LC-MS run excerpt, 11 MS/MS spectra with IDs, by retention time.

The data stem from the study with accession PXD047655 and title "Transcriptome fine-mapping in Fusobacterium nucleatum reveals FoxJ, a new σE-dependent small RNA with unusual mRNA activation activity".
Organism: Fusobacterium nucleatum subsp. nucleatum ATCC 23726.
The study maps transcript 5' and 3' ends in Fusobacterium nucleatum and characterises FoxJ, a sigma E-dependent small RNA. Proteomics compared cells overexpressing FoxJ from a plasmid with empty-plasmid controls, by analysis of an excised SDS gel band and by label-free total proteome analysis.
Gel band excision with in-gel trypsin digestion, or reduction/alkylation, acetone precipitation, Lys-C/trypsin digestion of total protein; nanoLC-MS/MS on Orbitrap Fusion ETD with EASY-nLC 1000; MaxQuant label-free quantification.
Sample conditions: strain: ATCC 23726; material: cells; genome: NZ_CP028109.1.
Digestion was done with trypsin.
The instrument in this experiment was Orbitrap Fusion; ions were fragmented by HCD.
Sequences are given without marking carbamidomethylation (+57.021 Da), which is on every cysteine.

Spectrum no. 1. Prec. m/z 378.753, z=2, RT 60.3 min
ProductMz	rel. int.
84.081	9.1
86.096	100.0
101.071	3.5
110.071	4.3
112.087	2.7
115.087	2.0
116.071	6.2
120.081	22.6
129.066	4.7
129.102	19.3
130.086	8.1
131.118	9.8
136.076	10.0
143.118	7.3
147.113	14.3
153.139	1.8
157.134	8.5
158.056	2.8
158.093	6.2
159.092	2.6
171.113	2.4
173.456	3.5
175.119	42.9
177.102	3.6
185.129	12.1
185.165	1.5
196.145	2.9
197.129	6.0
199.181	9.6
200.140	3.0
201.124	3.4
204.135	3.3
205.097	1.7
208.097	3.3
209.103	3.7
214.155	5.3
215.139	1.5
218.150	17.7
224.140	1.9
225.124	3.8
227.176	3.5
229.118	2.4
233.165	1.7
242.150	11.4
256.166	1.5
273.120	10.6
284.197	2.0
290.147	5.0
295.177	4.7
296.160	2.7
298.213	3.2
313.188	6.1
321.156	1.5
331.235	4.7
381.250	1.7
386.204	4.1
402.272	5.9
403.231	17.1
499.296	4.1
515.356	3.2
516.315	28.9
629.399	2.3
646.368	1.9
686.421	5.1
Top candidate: IQIAIAK, very high
Matched peaks:
| m/z | ion |
|---|---|
| 84.081 | immonium K-NH3 |
| 86.096 | immonium L/I |
| 101.071 | immonium Q |
| 129.102 | y1-H2O |
| 130.086 | y1-NH3 |
| 147.113 | y1 |
| 200.140 | y2-H2O |
| 201.124 | y2-NH3 |
| 214.155 | a2 |
| 218.150 | y2 |
| 224.140 | b2-H2O |
| 225.124 | b2-NH3 |
| 242.150 | b2 |
| 256.166 | AIA internal |
| 298.213 | IAI internal |
| 313.188 | QIA internal |
| 331.235 | y3 |
| 402.272 | y4 |
| 515.356 | y5 |

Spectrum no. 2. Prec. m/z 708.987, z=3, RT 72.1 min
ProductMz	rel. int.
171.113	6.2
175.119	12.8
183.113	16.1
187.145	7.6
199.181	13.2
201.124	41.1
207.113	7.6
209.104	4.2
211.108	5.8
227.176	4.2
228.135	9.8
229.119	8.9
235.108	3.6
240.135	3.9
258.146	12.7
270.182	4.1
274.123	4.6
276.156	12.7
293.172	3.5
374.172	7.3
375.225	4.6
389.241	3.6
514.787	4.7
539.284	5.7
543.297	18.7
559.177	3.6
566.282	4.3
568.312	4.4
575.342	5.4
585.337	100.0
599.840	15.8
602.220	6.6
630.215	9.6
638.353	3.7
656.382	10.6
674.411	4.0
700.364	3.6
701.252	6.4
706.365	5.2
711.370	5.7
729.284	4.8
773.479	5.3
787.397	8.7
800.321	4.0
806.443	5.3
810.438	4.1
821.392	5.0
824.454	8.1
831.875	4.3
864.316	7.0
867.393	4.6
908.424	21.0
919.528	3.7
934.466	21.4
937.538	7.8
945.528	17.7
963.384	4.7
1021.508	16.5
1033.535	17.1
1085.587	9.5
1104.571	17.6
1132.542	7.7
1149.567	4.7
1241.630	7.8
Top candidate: EVYACCTHAVFSDPAIER, very high
Matched peaks:
| m/z | ion |
|---|---|
| 175.119 | y1 |
| 201.124 | a2 |
| 207.113 | YA-CO internal |
| 209.104 | HA internal |
| 211.108 | b2-H2O |
| 229.119 | b2 |
| 235.108 | YA internal |
| 293.172 | y5^2+ |
| 374.172 | b3-H2O |
| 559.177 | CCTH internal |
| 568.312 | y5-NH3 |
| 585.337 | y5 |
| 700.364 | y6 |
| 787.397 | y7 |
| 831.875 | y14^2+ |
| 867.393 | y15^2+ |
| 934.466 | y8 |
| 1033.535 | y9 |
| 1104.571 | y10 |
| 1241.630 | y11 |
Probably co-isolated: GLVQLSDTSEIEK (2+), giving b2 171.113, b3 270.182, y2 276.156, y3 389.241, y6 706.365, y7 821.392, y8 908.424, y9 1021.508, y10 1149.567

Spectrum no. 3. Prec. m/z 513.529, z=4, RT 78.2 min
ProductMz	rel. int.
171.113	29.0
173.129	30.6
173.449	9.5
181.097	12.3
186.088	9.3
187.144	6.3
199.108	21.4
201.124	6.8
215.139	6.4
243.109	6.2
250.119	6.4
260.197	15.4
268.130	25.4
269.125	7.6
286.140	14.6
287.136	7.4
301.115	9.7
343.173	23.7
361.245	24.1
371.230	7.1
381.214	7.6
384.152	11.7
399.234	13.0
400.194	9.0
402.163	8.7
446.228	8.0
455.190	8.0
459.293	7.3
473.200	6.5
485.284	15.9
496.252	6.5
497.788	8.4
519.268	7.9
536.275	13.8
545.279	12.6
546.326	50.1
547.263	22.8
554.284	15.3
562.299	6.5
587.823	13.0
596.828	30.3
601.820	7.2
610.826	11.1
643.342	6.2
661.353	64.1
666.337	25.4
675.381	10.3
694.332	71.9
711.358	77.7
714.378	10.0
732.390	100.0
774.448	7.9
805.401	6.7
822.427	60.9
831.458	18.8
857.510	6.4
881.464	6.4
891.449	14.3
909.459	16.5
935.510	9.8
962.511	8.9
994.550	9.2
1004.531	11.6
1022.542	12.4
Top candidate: RADGFFKPTSIVADGQTLK, very high
Matched peaks:
| m/z | ion |
|---|---|
| 171.113 | VA internal |
| 173.129 | SI-CO internal |
| 181.097 | PT-H2O internal |
| 186.088 | GQ internal |
| 187.144 | TL-CO internal |
| 199.108 | PT internal |
| 201.124 | SI internal |
| 215.139 | TL internal |
| 260.197 | y2 |
| 268.130 | PTS-H2O internal |
| 269.125 | GQT-H2O internal |
| 286.140 | PTS internal |
| 287.136 | GQT internal |
| 301.115 | DGQ internal |
| 343.173 | b3 |
| 361.245 | y3 |
| 371.230 | SIVA internal |
| 400.194 | b4 |
| 402.163 | DGQT internal |
| 519.268 | a5 |
| 545.279 | b10-H2O^2+ |
| 546.326 | y5 |
| 547.263 | b5 |
| 554.284 | b10^2+ |
| 601.820 | b11-H2O^2+ |
| 610.826 | b11^2+ |
| 643.342 | y6-H2O |
| 661.353 | y6 |
| 666.337 | a6 |
| 694.332 | b6 |
| 714.378 | y7-H2O |
| 732.390 | y7 |
| 805.401 | b7-NH3 |
| 822.427 | b7 |
| 831.458 | y8 |

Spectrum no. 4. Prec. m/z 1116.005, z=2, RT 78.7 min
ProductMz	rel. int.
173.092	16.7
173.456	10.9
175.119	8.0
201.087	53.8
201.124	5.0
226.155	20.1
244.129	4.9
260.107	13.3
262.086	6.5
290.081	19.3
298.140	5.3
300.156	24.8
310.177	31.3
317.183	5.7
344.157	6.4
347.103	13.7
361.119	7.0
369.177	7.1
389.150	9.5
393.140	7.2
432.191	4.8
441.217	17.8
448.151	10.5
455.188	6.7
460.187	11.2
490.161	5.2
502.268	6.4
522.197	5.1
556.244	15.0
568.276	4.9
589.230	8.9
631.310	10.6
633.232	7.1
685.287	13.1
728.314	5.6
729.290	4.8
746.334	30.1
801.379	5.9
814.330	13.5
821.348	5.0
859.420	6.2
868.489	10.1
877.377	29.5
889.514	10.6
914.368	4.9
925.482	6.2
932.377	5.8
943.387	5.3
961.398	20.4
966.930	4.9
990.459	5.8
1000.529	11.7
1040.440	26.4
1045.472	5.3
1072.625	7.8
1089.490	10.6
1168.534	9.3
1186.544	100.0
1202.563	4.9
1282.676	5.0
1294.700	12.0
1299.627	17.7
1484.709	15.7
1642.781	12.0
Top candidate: AEVCEGTGQLPKFEEDMYK, very high
Matched peaks:
| m/z | ion |
|---|---|
| 173.092 | a2 |
| 201.087 | b2 |
| 226.155 | PK internal |
| 260.107 | VC internal |
| 262.086 | CE-CO internal |
| 290.081 | CE internal |
| 300.156 | b3 |
| 310.177 | y2 |
| 344.157 | GTGQ internal |
| 347.103 | CEG internal |
| 389.150 | EVC internal |
| 432.191 | a4 |
| 441.217 | y3 |
| 448.151 | CEGT internal |
| 460.187 | b4 |
| 502.268 | PKFE internal |
| 556.244 | y4 |
| 589.230 | b5 |
| 631.310 | PKFEE internal |
| 685.287 | y5 |
| 729.290 | b7-H2O |
| 746.334 | PKFEED internal |
| 814.330 | y6 |
| 914.368 | b9-H2O |
| 932.377 | b9 |
| 943.387 | y7-H2O |
| 961.398 | y7 |
| 1045.472 | b10 |
| 1089.490 | y8 |
| 1168.534 | y9-H2O |
| 1186.544 | y9 |
| 1299.627 | y10 |
| 1484.709 | y12 |
| 1642.781 | y14 |

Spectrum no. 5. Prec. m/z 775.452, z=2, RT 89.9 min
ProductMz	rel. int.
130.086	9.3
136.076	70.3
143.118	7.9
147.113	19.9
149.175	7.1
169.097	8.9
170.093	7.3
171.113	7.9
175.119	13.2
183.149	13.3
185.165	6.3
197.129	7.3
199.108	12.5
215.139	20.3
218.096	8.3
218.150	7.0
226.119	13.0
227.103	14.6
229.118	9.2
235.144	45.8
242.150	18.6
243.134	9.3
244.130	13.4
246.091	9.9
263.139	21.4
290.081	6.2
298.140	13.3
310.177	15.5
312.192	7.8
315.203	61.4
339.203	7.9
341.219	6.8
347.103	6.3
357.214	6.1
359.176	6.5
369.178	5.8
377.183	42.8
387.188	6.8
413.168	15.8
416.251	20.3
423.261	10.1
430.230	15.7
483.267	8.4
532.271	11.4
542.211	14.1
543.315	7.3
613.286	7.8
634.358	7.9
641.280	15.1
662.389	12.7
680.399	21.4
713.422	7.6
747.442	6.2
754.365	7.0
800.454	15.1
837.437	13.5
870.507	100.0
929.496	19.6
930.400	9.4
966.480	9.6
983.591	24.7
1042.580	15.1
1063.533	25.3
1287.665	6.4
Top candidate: [-17.0265]-QVLDKLPEEIVKR, high
Matched peaks:
| m/z | ion |
|---|---|
| 175.119 | y1 |
| 662.389 | b6-H2O |
| 680.399 | b6 |
| 870.507 | y7 |
| 983.591 | y8 |
Probably co-isolated: YVNMIESGIIDPAK (2+), giving y1 147.113, y2 218.150, b2 263.139, y3 315.203, b3 377.183, y4 430.230, y5 543.315, y7 713.422, y8 800.454, y9 929.496, y10 1042.580, y12 1287.665

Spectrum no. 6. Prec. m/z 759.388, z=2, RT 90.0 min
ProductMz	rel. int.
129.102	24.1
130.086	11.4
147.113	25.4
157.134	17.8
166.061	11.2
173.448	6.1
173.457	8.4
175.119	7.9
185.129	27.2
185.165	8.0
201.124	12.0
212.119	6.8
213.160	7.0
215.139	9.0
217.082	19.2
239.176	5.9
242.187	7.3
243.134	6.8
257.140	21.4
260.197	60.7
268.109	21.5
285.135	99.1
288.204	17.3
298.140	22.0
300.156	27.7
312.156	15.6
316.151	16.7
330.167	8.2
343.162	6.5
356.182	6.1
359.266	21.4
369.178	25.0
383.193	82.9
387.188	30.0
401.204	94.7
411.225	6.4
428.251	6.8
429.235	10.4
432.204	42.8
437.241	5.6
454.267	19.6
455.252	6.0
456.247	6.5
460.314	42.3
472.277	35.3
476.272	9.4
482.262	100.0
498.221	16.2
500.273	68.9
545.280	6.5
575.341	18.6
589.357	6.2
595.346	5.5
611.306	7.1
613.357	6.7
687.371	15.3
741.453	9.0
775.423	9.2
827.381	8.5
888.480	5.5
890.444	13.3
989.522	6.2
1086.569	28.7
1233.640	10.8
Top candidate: FHFPVDGEISEIK, very high
Matched peaks:
| m/z | ion |
|---|---|
| 129.102 | y1-H2O |
| 130.086 | y1-NH3 |
| 147.113 | y1 |
| 242.187 | y2-H2O |
| 257.140 | a2 |
| 260.197 | y2 |
| 285.135 | b2 |
| 300.156 | GEI internal |
| 312.156 | PVD internal |
| 330.167 | EIS internal |
| 369.178 | PVDG internal |
| 387.188 | GEIS internal |
| 432.204 | b3 |
| 476.272 | y4 |
| 498.221 | PVDGE internal |
| 589.357 | y5 |
| 611.306 | PVDGEI internal |
| 775.423 | y7 |
| 890.444 | y8 |
| 989.522 | y9 |
| 1086.569 | y10 |
| 1233.640 | y11 |

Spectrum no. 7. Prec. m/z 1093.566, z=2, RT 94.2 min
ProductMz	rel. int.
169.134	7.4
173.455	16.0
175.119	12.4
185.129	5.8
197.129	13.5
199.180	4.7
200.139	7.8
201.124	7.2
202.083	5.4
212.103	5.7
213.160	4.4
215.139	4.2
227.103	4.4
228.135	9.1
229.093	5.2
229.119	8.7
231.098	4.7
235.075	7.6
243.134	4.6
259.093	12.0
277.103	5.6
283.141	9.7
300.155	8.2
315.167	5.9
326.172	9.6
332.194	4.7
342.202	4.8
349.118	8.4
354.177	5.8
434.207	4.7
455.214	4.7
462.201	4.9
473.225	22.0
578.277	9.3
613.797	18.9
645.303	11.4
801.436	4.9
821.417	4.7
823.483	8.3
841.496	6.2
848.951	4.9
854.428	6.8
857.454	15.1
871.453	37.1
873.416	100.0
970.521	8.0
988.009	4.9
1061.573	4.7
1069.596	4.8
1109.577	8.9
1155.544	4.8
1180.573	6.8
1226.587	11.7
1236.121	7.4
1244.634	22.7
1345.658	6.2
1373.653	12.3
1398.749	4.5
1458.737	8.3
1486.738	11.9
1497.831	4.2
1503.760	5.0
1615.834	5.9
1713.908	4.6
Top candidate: MIREDIDPGQAFIKVPVEE, high
Matched peaks:
| m/z | ion |
|---|---|
| 259.093 | y2-H2O |
| 277.103 | y2 |
| 283.141 | PGQ internal |
| 326.172 | IDP internal |
| 354.177 | PGQA internal |
| 455.214 | y4-H2O |
| 473.225 | y4 |
| 578.277 | b10^2+ |
| 613.797 | b11^2+ |
| 645.303 | b5 |
| 857.454 | b15^2+ |
| 873.416 | b7 |
| 1155.544 | b10 |
| 1226.587 | b11 |
| 1345.658 | a12 |
| 1373.653 | b12 |
| 1458.737 | a13 |
| 1486.738 | b13 |
| 1713.908 | b15 |
Probably co-isolated: M[+15.9949]SNINNVTDIVVPEEALNAK (2+), giving b2 235.075, y3 332.194, b3 349.118, b4 462.201, y8 871.453, y9 970.521, y10 1069.596, y13 1398.749

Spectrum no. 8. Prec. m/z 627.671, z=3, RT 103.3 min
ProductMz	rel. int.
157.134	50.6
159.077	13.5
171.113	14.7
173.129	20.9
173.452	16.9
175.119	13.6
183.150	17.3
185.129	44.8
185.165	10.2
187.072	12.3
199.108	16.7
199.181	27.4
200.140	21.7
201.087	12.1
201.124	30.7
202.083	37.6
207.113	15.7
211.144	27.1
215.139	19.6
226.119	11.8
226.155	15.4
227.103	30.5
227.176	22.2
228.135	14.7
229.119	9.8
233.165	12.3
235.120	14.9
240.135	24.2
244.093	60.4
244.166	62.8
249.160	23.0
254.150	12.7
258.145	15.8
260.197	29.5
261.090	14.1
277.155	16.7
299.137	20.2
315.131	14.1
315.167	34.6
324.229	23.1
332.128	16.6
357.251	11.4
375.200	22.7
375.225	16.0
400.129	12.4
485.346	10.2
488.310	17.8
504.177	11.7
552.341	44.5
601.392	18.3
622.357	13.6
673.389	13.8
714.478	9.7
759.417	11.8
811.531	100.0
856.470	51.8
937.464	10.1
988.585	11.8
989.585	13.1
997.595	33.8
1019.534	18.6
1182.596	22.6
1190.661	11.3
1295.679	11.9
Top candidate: ASLSNIIYYPHTLFNK, high
Matched peaks:
| m/z | ion |
|---|---|
| 159.077 | b2 |
| 244.166 | a3 |
| 254.150 | b3-H2O |
| 622.357 | y5 |
| 759.417 | y6 |
| 856.470 | y7 |
| 1019.534 | y8 |
| 1182.596 | y9 |
| 1295.679 | y10 |

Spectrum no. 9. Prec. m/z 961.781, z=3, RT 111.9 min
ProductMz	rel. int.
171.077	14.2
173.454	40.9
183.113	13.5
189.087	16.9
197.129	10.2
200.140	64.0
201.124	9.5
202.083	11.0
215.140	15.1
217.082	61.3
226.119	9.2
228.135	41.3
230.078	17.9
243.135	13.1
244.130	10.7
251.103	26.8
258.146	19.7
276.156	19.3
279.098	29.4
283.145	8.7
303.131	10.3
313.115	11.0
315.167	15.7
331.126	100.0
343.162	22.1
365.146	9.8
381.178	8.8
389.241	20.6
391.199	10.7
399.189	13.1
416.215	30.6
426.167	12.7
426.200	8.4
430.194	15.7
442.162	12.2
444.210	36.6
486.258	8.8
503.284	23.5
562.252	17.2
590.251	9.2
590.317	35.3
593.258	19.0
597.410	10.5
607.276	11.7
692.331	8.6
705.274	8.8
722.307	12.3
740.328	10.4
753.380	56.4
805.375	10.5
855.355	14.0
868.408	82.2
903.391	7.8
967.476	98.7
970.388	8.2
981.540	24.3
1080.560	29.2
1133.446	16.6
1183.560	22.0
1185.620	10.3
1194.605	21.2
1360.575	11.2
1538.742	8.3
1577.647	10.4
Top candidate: TDNLYDYFDKADDLNIVDYSNLEK, very high
Matched peaks:
| m/z | ion |
|---|---|
| 189.087 | a2 |
| 200.140 | KA internal |
| 202.083 | SN internal |
| 215.140 | LE-CO internal |
| 217.082 | b2 |
| 228.135 | NL internal |
| 230.078 | DN internal |
| 243.135 | LE internal |
| 244.130 | DK internal |
| 251.103 | YS internal |
| 258.146 | y2-H2O |
| 276.156 | y2 |
| 279.098 | YD internal |
| 303.131 | a3 |
| 313.115 | b3-H2O |
| 315.167 | DKA internal |
| 331.126 | b3 |
| 343.162 | DNL internal |
| 365.146 | YSN internal |
| 389.241 | y3 |
| 391.199 | NLY internal |
| 416.215 | a4 |
| 426.167 | DYF internal |
| 426.200 | b4-H2O |
| 430.194 | DKAD internal |
| 442.162 | YDY internal |
| 444.210 | b4 |
| 486.258 | y4-NH3 |
| 503.284 | y4 |
| 590.251 | b5-NH3 |
| 590.317 | y5 |
| 607.276 | b5 |
| 705.274 | b6-NH3 |
| 722.307 | b6 |
| 753.380 | y6 |
| 868.408 | y7 |
| 967.476 | y8 |
| 1080.560 | y9 |
| 1194.605 | y10 |

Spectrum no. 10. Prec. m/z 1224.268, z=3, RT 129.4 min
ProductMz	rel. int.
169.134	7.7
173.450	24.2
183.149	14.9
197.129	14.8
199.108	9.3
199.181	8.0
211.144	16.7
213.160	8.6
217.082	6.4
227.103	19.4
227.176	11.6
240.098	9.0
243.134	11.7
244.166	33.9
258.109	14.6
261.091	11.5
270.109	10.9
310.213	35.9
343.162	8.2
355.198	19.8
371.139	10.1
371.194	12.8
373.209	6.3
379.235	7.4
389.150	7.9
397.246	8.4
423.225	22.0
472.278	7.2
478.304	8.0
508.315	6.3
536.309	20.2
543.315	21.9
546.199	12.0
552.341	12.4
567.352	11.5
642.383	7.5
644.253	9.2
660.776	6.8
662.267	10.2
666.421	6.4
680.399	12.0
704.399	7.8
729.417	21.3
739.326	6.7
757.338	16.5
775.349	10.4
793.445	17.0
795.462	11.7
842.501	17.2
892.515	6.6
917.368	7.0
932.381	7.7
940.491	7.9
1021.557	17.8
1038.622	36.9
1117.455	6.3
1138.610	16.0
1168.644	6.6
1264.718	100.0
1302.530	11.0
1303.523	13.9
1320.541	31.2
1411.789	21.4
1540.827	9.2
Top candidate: DTATGDTLCAENAPIVLEQMEFPEPVISVAVEPK, high
Matched peaks:
| m/z | ion |
|---|---|
| 169.134 | PV-CO internal |
| 183.149 | PI-CO internal |
| 197.129 | PV internal |
| 199.108 | PE-CO internal |
| 211.144 | PI internal |
| 213.160 | IV internal |
| 217.082 | b2 |
| 227.103 | PE internal |
| 240.098 | EQ-H2O internal |
| 243.134 | LE internal |
| 244.166 | y2 |
| 258.109 | EQ internal |
| 261.091 | ME internal |
| 270.109 | b3-H2O |
| 310.213 | PIV internal |
| 355.198 | y3-H2O |
| 371.139 | EQM-H2O internal |
| 371.194 | LEQ internal |
| 373.209 | y3 |
| 389.150 | EQM internal |
| 397.246 | PVIS internal |
| 423.225 | PEPV internal |
| 472.278 | y4 |
| 536.309 | PEPVI internal |
| 543.315 | y5 |
| 552.341 | PIVLE internal |
| 567.352 | PVISVA internal |
| 642.383 | y6 |
| 644.253 | b7-H2O |
| 662.267 | b7 |
| 680.399 | PIVLEQ internal |
| 729.417 | y7 |
| 757.338 | b8-H2O |
| 775.349 | b8 |
| 842.501 | y8 |
| 917.368 | b9-H2O |
| 1038.622 | y10 |
| 1117.455 | b11-H2O |
| 1264.718 | y12 |
| 1302.530 | b13-H2O |
| 1303.523 | b13-NH3 |
| 1320.541 | b13 |
| 1411.789 | y13 |
| 1540.827 | y14 |

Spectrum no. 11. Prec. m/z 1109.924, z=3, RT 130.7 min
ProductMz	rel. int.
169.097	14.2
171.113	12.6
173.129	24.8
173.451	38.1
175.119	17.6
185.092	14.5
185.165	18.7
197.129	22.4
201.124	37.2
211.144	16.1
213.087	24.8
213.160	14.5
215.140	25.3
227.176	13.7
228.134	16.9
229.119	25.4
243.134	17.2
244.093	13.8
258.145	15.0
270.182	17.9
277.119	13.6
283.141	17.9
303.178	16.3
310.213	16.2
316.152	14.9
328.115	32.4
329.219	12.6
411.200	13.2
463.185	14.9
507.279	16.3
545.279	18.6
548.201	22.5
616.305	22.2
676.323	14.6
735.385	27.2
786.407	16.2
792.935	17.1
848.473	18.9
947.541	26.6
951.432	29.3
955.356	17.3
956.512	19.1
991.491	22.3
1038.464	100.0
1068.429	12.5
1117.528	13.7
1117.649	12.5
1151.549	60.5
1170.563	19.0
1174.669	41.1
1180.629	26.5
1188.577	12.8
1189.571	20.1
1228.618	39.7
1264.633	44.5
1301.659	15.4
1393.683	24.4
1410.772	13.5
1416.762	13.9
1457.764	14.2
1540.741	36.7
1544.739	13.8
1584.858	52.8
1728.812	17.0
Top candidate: TVGVAGTLESSDALITVEPANQGGIVIDISSSVK, high
Matched peaks:
| m/z | ion |
|---|---|
| 173.129 | a2 |
| 201.124 | b2 |
| 228.134 | GVA internal |
| 258.145 | b3 |
| 270.182 | GIV internal |
| 283.141 | PAN internal |
| 316.152 | DIS internal |
| 411.200 | PANQ internal |
| 507.279 | y5 |
| 735.385 | y7 |
| 792.935 | y16^2+ |
| 848.473 | y8 |
| 947.541 | y9 |
| 1117.528 | b12 |
| 1117.649 | y11 |
| 1170.563 | b13-H2O |
| 1174.669 | y12 |
| 1188.577 | b13 |
| 1301.659 | b14 |
| 1416.762 | y14 |
| 1584.858 | y16 |